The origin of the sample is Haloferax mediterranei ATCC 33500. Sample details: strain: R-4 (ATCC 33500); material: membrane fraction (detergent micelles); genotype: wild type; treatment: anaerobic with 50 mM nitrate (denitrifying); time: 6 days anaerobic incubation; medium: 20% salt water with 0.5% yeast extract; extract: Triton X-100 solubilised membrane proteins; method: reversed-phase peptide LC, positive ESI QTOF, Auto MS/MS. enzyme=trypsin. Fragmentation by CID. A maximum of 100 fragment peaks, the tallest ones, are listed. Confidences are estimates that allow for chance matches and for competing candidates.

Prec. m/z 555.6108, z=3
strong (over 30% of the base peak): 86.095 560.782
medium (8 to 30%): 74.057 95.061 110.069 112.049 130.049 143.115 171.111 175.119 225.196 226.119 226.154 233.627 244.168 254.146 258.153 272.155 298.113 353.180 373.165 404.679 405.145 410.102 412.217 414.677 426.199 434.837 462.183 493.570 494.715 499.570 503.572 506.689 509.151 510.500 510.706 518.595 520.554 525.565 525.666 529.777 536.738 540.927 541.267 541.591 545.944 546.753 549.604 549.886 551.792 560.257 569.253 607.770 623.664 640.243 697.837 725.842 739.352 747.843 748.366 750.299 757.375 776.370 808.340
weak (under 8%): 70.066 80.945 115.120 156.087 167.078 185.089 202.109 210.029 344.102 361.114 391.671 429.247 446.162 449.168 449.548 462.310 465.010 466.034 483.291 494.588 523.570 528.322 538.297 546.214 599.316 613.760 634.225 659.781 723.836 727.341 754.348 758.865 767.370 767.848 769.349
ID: not identified
Observed mass: 1663.811 Da